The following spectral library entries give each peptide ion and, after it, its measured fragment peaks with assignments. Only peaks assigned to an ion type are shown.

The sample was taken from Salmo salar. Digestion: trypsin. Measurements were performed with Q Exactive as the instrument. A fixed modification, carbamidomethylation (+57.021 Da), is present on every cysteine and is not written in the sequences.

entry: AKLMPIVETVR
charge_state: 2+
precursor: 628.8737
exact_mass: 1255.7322
mz: [200.1393,295.2128,313.2234,716.4320,813.4824,944.5233,1057.6075]
intensity: [17,12,14,4,100,30,30]
ion: ["b2","b3-H2O","b3","y6","y7","y8","y9"]
Conf.: 0.99